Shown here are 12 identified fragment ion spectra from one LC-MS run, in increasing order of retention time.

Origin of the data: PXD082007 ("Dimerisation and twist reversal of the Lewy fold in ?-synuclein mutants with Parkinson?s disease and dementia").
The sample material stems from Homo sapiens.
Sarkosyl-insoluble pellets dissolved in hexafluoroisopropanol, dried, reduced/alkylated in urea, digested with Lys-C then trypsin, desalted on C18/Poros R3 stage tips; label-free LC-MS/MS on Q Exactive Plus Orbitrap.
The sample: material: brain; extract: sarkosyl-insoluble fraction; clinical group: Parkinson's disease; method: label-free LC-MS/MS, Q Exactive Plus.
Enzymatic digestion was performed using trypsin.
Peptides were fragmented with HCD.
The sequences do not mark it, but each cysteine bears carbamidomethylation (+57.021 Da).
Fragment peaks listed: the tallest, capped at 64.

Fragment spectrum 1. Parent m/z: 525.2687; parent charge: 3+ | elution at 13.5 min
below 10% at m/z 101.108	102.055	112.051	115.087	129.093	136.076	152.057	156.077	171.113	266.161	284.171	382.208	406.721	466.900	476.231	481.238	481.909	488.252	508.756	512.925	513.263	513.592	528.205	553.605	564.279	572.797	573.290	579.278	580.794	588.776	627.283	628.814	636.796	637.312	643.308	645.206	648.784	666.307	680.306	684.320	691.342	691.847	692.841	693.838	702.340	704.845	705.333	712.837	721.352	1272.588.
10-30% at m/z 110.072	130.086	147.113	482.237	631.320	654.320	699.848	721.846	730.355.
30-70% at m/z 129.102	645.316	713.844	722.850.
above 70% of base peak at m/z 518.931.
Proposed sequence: IGEEARRYQGEHK at M+1 (prob. 99%)
Molecular formula: C66H105N23O22
Bond coverage: 8 of 12
Organism: Homo sapiens
Order taken from the database: A5-R7, Q9-G10
Marked peaks: 518.931 is prec-H2O^3, 645.316 is b11^2, 129.102 is y1-H2O, 713.844 is b12^2, 110.072 is imm(H), 147.113 is y1, 130.086 is y1-NH3, 730.355 is y12^2, 721.846 is y12-NH3^2, 284.171 is y2, 721.352 is y12-H2O^2, 266.161 is y2-H2O, 705.333 is b12-NH3^2, 171.113 is b2, 101.108 is imm(K), 406.721 is b7^2, 580.794 is b10^2, 636.796 is b11-NH3^2, 136.076 is imm(Y), 572.797 is y9^2, 102.055 is imm(E), 692.841 is y11-H2O^2, 704.845 is b12-H2O^2, 1272.588 is b11-NH3, 488.252 is b8^2, 628.814 is y10-NH3^2

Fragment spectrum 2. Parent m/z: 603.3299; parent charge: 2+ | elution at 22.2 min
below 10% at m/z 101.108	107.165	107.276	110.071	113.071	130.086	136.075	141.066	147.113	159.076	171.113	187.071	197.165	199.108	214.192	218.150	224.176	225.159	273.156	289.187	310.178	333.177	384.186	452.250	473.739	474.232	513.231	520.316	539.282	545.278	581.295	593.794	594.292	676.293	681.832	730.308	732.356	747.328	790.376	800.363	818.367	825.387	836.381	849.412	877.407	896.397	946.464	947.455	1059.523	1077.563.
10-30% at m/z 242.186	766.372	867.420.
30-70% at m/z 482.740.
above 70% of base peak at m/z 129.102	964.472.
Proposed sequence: KIPTGQEYAAK (prob. 99%)
Molecular formula: C54H88N14O17
Bond coverage: 9 of 10
Organism: Homo sapiens
Order taken from the database: G5-Q6
Marked peaks: 129.102 is y1-H2O, 964.472 is y9, 482.740 is y9^2, 867.420 is y8, 766.372 is y7, 242.186 is b2, 147.113 is y1, 224.176 is b2-H2O, 452.250 is y4, 130.086 is y1-NH3, 199.108 is internal PT, 171.113 is internal PT-CO, 513.231 is internal PTGQE, 1077.563 is y10, 946.464 is y9-H2O, 218.150 is y2, 676.293 is internal PTGQEY, 384.186 is internal PTGQ, 539.282 is y10^2, 136.075 is imm(Y), 101.108 is a1, 581.295 is y5, 214.192 is a2, 225.159 is b2-NH3, 289.187 is y3, 947.455 is y9-NH3, 473.739 is y9-H2O^2, 141.066 is internal TG-H2O, 159.076 is internal TG, 849.412 is y8-H2O

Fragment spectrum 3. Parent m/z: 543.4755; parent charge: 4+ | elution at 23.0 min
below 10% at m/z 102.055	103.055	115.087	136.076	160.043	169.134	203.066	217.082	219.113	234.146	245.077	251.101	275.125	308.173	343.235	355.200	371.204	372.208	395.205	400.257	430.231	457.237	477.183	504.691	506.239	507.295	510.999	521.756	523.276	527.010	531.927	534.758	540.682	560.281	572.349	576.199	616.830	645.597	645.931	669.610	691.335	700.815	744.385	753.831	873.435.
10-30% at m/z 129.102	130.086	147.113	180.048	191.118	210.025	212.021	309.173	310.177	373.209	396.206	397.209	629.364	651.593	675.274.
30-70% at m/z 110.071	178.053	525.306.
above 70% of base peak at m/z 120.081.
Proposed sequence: FASDDEHDEHDEN[Deamidated]GATGPVK (prob. 98%)
Molecular formula: C89H127N25O39
Bond coverage: 10 of 19
Organism: Homo sapiens
Order taken from the database: S3-E6, H7-D11, A15-T16, P18-V19
Marked peaks: 120.081 is imm(F), 110.071 is imm(H), 191.118 is a2, 147.113 is y1, 129.102 is y1-H2O, 651.593 is y18^3, 130.086 is y1-NH3, 675.274 is y19^3, 629.364 is y7, 744.385 is y8, 219.113 is b2, 102.055 is imm(E), 355.200 is internal TGPV, 873.435 is y9, 343.235 is y3, 753.831 is y14^2, 572.349 is y6, 400.257 is y4

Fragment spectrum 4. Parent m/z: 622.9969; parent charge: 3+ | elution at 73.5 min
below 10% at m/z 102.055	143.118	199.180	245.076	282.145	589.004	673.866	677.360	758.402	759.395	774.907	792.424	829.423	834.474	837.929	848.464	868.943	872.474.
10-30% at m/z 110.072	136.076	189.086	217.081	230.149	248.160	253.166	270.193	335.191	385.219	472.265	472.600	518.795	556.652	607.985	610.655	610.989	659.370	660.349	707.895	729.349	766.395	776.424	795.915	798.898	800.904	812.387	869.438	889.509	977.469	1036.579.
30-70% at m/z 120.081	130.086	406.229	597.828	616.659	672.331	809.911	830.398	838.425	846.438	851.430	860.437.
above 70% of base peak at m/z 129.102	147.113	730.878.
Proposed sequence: LRDTADGTFLVRDASTK at M+1 (prob. 99%)
Molecular formula: C79H132N24O28
Bond coverage: 12 of 16
Organism: Homo sapiens
Order taken from the database: L1-R2, T4-D6, R12-D13
Marked peaks: 730.878 is b13^2, 129.102 is y1-H2O, 147.113 is y1, 672.331 is b6, 130.086 is y1-NH3, 120.081 is imm(F), 616.659 is prec-H2O^3, 809.911 is b15^2, 860.437 is b16^2, 597.828 is y11^2, 406.229 is y4, 851.430 is b16-H2O^2, 830.398 is b8, 248.160 is y2, 800.904 is b15-H2O^2, 977.469 is b9, 776.424 is y7, 889.509 is y8, 766.395 is b14^2, 729.349 is b7, 253.166 is b2-NH3, 812.387 is b8-H2O, 798.898 is y15^2, 518.795 is y9^2, 217.081 is internal DT, 1036.579 is y9, 335.191 is y3, 385.219 is b3, 230.149 is y2-H2O, 189.086 is internal ST, 270.193 is b2, 759.395 is y7-NH3, 677.360 is y6, 872.474 is y8-NH3

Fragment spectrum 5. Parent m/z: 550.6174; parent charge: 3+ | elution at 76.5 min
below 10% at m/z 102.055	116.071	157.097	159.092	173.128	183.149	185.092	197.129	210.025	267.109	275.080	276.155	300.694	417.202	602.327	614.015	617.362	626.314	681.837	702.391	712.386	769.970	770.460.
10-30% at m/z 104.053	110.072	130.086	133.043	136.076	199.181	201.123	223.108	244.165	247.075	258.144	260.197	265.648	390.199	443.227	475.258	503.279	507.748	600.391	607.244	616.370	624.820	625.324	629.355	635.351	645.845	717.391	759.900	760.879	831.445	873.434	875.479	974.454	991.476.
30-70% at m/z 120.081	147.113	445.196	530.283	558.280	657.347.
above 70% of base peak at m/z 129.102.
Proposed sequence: RAGCIVCNTLINEK at M+2 (prob. 99%)
Molecular formula: C67H118N22O22S2
Bond coverage: 9 of 13
Organism: Homo sapiens
Order taken from the database: R1-C4, N8-T9
Marked peaks: 129.102 is y1-H2O, 558.280 is b5, 147.113 is y1, 445.196 is b4, 530.283 is a5, 657.347 is b6, 130.086 is y1-NH3, 133.043 is imm(C(cam)), 503.279 is y4, 616.370 is y5, 629.355 is a6, 390.199 is y3, 991.476 is y8, 831.445 is y7, 258.144 is y2-H2O, 974.454 is y8-NH3, 102.055 is imm(E), 417.202 is a4, 602.327 is y10^2, 276.155 is y2

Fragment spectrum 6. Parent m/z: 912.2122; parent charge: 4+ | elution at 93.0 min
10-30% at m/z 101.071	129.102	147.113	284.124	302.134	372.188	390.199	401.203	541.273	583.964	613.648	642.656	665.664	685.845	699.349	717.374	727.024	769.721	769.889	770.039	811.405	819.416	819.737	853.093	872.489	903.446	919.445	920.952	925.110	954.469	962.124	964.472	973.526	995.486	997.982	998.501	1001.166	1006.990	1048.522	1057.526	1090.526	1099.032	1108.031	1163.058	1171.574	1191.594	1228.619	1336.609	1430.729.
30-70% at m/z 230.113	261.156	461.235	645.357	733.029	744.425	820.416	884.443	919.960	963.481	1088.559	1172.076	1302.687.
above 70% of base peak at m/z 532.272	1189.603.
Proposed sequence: ATEVSKTPEAREAPATQASSTTQLTDTQVLAAENK at M+1 (prob. 99%)
Molecular formula: C151H254N44O60
Bond coverage: 24 of 34
Organism: Homo sapiens
Order taken from the database: A1-E3, S5-T7, P8-A13, P14-A15
Marked peaks: 1189.603 is y11, 532.272 is y5, 645.357 is y6, 461.235 is y4, 261.156 is y2, 1172.076 is b23^2, 919.960 is b18^2, 1302.687 is y12, 1088.559 is y10, 963.481 is b19^2, 230.113 is internal TQ, 884.443 is b17^2, 744.425 is y7, 820.416 is b16^2, 390.199 is y3, 769.889 is b15^2, 973.526 is y9, 372.188 is y3-H2O, 613.648 is b18^3, 872.489 is y8, 819.416 is b24^3, 129.102 is y1-H2O, 1048.522 is b21-H2O^2, 685.845 is b13^2, 1228.619 is b24^2, 101.071 is imm(Q), 997.982 is b20-H2O^2, 1006.990 is b20^2, 642.656 is b19^3, 1057.526 is b21^2, 717.374 is b7, 1099.032 is b22-H2O^2, 284.124 is b3-H2O, 954.469 is b19-H2O^2, 147.113 is y1, 1430.729 is y13, 1108.031 is b22^2, 401.203 is b4, 925.110 is b27^3, 302.134 is b3, 1163.058 is b23-H2O^2, 853.093 is b25^3, 811.405 is b16-H2O^2

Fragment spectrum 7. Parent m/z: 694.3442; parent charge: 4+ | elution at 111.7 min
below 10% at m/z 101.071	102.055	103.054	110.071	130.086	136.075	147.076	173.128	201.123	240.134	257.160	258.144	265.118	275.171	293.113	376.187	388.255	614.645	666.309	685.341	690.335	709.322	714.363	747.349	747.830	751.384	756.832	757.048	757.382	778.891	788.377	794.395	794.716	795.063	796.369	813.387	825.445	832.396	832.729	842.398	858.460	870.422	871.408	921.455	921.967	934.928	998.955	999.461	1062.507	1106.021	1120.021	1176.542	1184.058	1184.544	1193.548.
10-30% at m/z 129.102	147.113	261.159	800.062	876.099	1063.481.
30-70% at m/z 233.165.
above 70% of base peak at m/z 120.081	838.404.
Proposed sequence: FLDEQAIDREHERDVFQQEIQK at M+1 (prob. 90%)
Molecular formula: C120H185N35O41
Bond coverage: 10 of 21
Organism: Homo sapiens
Order taken from the database: A6-D8, R9-E10, H11-E19
Marked peaks: 120.081 is imm(F), 838.404 is y20^3, 233.165 is a2, 876.099 is y21^3, 129.102 is y1-H2O, 800.062 is y19^3, 261.159 is b2, 147.113 is y1, 258.144 is y2-NH3, 1120.021 is b18-H2O^2, 757.382 is y18^3 M+1, 130.086 is y1-NH3, 275.171 is y2, 1184.544 is b19-H2O^2, 714.363 is y17^3, 757.048 is y18^3, 257.160 is y2-H2O, 388.255 is y3, 101.071 is imm(Q), 376.187 is b3, 102.055 is imm(E), 778.891 is y12^2, 110.071 is imm(H), 614.645 is y14^3, 1193.548 is b19^2

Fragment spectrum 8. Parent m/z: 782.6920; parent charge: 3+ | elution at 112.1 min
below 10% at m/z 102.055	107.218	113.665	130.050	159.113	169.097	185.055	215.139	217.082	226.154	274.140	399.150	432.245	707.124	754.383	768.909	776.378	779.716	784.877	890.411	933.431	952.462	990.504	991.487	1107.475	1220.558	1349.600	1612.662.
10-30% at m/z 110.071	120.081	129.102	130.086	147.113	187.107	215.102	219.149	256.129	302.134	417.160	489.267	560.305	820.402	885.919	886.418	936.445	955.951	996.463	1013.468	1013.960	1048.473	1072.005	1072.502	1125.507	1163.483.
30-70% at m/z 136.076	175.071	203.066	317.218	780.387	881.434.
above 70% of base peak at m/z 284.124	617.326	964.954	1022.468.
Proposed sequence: DSVN[Deamidated]GTMARSSLEDTYGAGDGLK at M+1 (prob. 90%)
Molecular formula: C95H153N27O40S
Bond coverage: 18 of 22
Organism: Homo sapiens
Order taken from the database: D1-S2, R9-S11, G21-L22
Marked peaks: 964.954 is y19^2, 1022.468 is y20^2, 617.326 is y7, 284.124 is b3-H2O, 203.066 is b2, 317.218 is y3, 780.387 is y8, 175.071 is a2, 136.076 is imm(Y), 881.434 is y9, 886.418 is y17^2 M+1, 147.113 is y1, 129.102 is y1-H2O, 1013.960 is y20-NH3^2, 996.463 is y10, 417.160 is b4, 885.919 is y17^2, 489.267 is y5, 1072.502 is y21^2 M+1, 1013.468 is y20-H2O^2, 936.445 is y18^2, 302.134 is b3, 955.951 is y19-H2O^2, 560.305 is y6, 820.402 is y16^2, 215.102 is internal VN[Deamidated], 1125.507 is y11, 130.086 is y1-NH3, 1072.005 is y21^2, 187.107 is internal SV, 159.113 is y3^2, 1107.475 is b11, 185.055 is b2-H2O, 1220.558 is b12, 784.877 is y15^2, 432.245 is y4, 274.140 is a3, 102.055 is imm(E), 217.082 is internal DT, 1349.600 is b13, 169.097 is internal SV-H2O, 399.150 is b4-H2O

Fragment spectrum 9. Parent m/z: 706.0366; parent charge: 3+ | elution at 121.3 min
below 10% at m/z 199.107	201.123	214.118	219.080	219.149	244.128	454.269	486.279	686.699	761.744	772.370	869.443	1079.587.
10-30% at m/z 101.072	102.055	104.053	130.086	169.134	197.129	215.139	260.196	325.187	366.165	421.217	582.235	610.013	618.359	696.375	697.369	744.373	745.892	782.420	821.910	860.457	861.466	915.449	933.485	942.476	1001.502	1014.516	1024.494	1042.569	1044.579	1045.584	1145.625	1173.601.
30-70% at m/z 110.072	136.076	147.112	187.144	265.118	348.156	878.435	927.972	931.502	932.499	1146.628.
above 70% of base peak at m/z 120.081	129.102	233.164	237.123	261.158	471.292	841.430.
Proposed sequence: LFVNAQRAAAMTPPEEELK at M+1 (prob. 99%)
Molecular formula: C93H151N25O29S
Bond coverage: 10 of 18
Organism: Homo sapiens
Order taken from the database: N4-A9, P14-E17
Marked peaks: 233.164 is a2, 841.430 is y7, 261.158 is b2, 120.081 is imm(F), 129.102 is y1-H2O, 147.112 is y1, 927.972 is y17^2, 1146.628 is a11 M+1, 878.435 is y16^2, 421.217 is y7^2, 130.086 is y1-NH3, 744.373 is y6, 1145.625 is a11, 942.476 is y8, 1042.569 is b10, 582.235 is internal PPEEE, 260.196 is y2, 104.053 is imm(M), 101.072 is imm(Q), 102.055 is imm(E), 1173.601 is b11, 1001.502 is y18^2, 486.279 is b9^2, 214.118 is internal AAA

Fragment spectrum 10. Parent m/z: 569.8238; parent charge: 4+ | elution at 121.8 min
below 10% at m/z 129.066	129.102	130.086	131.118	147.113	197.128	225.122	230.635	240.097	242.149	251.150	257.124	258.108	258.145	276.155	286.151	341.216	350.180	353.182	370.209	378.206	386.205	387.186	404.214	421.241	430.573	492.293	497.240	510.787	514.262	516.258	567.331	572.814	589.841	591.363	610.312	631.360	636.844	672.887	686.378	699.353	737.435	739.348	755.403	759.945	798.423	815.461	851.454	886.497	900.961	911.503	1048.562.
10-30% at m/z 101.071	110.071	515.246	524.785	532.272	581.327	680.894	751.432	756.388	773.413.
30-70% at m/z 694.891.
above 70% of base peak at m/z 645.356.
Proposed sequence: SQRAQQVLHLQVLQLQQEK at M+2 (prob. 99%)
Molecular formula: C98H168N32O30
Bond coverage: 14 of 18
Organism: Homo sapiens
Order taken from the database: S1-Q5
Marked peaks: 645.356 is y5, 694.891 is b12^2, 524.785 is b9^2, 581.327 is b10^2, 756.388 is y6-NH3, 773.413 is y6, 101.071 is imm(Q), 515.246 is y4-NH3, 532.272 is y4, 110.071 is imm(H), 751.432 is b13^2, 911.503 is b8, 242.149 is internal LQ, 387.186 is y3-NH3, 514.262 is y4-H2O, 404.214 is y3, 129.102 is y1-H2O, 815.461 is b14^2, 636.844 is b11-NH3^2, 386.205 is y3-H2O, 147.113 is y1, 430.573 is b11^3, 686.378 is b12-NH3^2, 755.403 is y6-H2O, 886.497 is y7, 798.423 is b7, 276.155 is y2, 251.150 is internal LH, 699.353 is b6, 240.097 is internal QE-H2O, 378.206 is y6-H2O^2, 370.209 is internal QLQ, 130.086 is y1-NH3, 258.145 is y2-H2O, 258.108 is internal QE, 1048.562 is b9, 341.216 is internal QVL, 350.180 is b6^2, 257.124 is internal QQ, 286.151 is b5^2, 492.293 is internal LHLQ, 572.814 is b10-NH3^2

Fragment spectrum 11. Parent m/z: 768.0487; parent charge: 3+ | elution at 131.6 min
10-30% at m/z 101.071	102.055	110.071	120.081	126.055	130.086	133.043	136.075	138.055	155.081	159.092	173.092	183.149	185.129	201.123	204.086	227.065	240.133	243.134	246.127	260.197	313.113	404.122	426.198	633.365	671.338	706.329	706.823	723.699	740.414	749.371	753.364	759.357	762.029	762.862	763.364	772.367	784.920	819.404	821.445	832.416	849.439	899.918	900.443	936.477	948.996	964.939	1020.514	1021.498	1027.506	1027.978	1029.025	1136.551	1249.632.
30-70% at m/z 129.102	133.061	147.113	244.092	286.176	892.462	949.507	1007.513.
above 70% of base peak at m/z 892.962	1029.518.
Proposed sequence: DQCISELISRHEEESNILK at M+2 (prob. 85%); alternatively DQCISELISRHEEESN[Deamidated]ILK at M+1 (prob. 5%)
Molecular formula: C95H158N28O36S
Bond coverage: 6 of 18
Organism: Homo sapiens
Order taken from the database: D1-Q2, S5-I8, S9-I17
Marked peaks, assuming the first: 892.962 is y15^2 M+1, 1029.518 is y17^2 M+1, 892.462 is y15^2, 244.092 is b2, 129.102 is y1-H2O, 147.113 is y1, 404.122 is b3, 110.071 is imm(H), 1029.025 is y17^2, 948.996 is y16^2, 130.086 is y1-NH3, 133.043 is imm(C(cam)), 227.065 is b2-NH3, 260.197 is y2, 102.055 is imm(E), 1020.514 is y17-NH3^2, 101.071 is imm(Q), 671.338 is y11^2

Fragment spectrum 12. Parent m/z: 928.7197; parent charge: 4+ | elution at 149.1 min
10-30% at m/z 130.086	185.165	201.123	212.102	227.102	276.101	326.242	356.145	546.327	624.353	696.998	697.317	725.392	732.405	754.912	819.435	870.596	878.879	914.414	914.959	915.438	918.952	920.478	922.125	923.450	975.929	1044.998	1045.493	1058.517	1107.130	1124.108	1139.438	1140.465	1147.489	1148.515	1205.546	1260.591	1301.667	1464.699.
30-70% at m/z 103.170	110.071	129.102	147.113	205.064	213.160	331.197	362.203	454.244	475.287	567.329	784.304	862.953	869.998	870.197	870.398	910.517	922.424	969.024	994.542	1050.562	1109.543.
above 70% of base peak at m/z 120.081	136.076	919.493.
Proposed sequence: VLLPAQDQEDPEEFYVLSETTLAQPQSLERHK at M+1 (prob. 90%)
Molecular formula: C164H256N42O56
Bond coverage: 12 of 31
Organism: Homo sapiens
Order taken from the database: V1-L2, P4-D10, P11-E13, T20-Q24, P25-H31
Marked peaks: 136.076 is imm(Y), 120.081 is imm(F), 919.493 is y16^2, 862.953 is y15^2, 994.542 is y8, 213.160 is b2, 110.071 is imm(H), 969.024 is y17^2, 129.102 is y1-H2O, 1109.543 is b10, 147.113 is y1, 1050.562 is y18^2, 356.145 is internal PEE, 185.165 is a2, 326.242 is b3, 130.086 is y1-NH3, 754.912 is y13^2, 1464.699 is b13, 819.435 is y14^2, 1301.667 is y22^2, 1124.108 is y19^2